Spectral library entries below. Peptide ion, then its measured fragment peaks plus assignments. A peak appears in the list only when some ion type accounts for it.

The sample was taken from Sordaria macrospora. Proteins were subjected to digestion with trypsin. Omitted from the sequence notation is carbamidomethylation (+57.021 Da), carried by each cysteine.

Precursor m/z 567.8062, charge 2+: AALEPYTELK
84.08[3](Imm-K-NH3) 86.10[67](Imm-L/I) 102.06[4](Imm-E) 115.09[16](a2) 129.10[5](y1-H2O) 136.08[4](Imm-Y) 143.08[18](b2) 147.11[5](y1)
157.13[5](int AL-CO) 185.13[6](int AL) 209.09[1](int EP-H2O) 215.14[16](int LE-CO) 227.10[1](int EP) 231.10[2](int TE) 233.13[4](int PY-CO) 243.13[22](int LE)
256.17[24](b3) 260.20[7](y2) 261.12[5](int PY) 314.17[5](int ALE) 344.16[2](int PYT-H2O) 357.21[4](a4) 362.17[4](int PYT) 371.23[3](y3-H2O)
375.70[11](y6^2) 385.21[5](b4) 389.24[4](y3) 394.16[1](int YTE) 490.29[13](y4) 491.21[15](int EPYT) 604.30[7](int PYTEL) 653.35[10](y5)
732.38[4](y6-H2O) 750.40[100](y6) 861.43[16](y7-H2O) 879.44[14](y7) 992.52[8](y8)
Confidence: very strong, 99%

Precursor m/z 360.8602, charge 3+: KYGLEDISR
84.04[22](Imm-E-H2O) 84.08[60](Imm-K-NH3) 86.10[100](Imm-L/I) 88.04[11](Imm-D) 101.11[3](a1) 102.05[35](Imm-E) 136.08[5](Imm-Y) 143.12[3](int GL-CO)
158.09[3](y1-NH3) 171.11[5](int GL) 175.12[27](y1) 201.12[24](int IS) 245.12[7](y2-NH3) 262.15[82](y2) 349.19[17](b3) 375.24[32](y3)
434.28[7](a4) 462.27[28](b4) 472.25[3](y4-H2O) 490.26[48](y4) 601.29[13](y5-H2O) 706.33[16](b6)
Confidence: very strong, 99%

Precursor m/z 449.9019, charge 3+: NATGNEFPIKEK
102.06[5](Imm-E) 120.08[55](Imm-F) 129.10[17](y1-H2O) 130.09[5](y1-NH3) 141.07[15](int TG-H2O) 147.11[6](y1) 155.08[1](int AT-H2O) 158.09[34](a2)
159.08[4](int TG) 169.06[3](b2-NH3) 172.07[7](int GN) 173.09[1](int AT) 183.15[6](int PI-CO) 186.09[13](b2) 211.14[5](int PI) 242.19[1](int IK)
244.09[6](int NE) 245.13[1](int FP) 255.11[1](int TGN-H2O) 258.14[8](y2-H2O) 273.12[5](int TGN) 276.15[9](y2) 301.11[6](int GNE) 339.24[7](int PIK)
381.23[4](y6^2) 386.24[5](y3-H2O) 402.16[6](int TGNE) 404.25[18](y3) 436.75[3](y7-H2O^2) 440.19[1](b5-H2O) 468.28[9](int PIKE) 494.26[2](y8-NH3^2)
502.77[3](y8^2) 517.34[11](y4) 522.77[2](y9-NH3^2) 569.23[3](b6-H2O) 570.21[5](b6-NH3) 587.24[4](b6) 596.37[7](y5-H2O) 614.39[100](y5)
743.44[2](y6-H2O) 761.45[23](y6) 872.49[3](y7-H2O) 890.50[8](y7) 1004.54[1](y8) 1061.57[21](y9) 1162.61[10](y10)
Confidence: very strong, 99%

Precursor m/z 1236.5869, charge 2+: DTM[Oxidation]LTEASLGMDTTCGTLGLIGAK
217.08[6](b2) 218.15[6](y2) 275.17[100](y3) 330.11[19](int MDT-H2O) 346.10[5](b3-H2O) 348.12[20](int MDT) 364.12[36](b3) 388.25[44](y4)
477.20[8](b4) 501.34[7](y5) 558.36[77](y6) 560.23[6](b5-H2O) 578.25[16](b5) 671.44[31](y7) 689.28[20](b6-H2O) 707.30[5](b6)
760.31[10](b7-H2O) 829.51[36](y9) 847.35[10](b8-H2O) 989.53[53](y10) 1090.59[23](y11) 1191.63[24](y12) 1306.65[35](y13) 1494.71[80](y15)
1694.82[22](y17) 1894.91[12](y19) 1995.95[15](y20)
Confidence: strong, 95%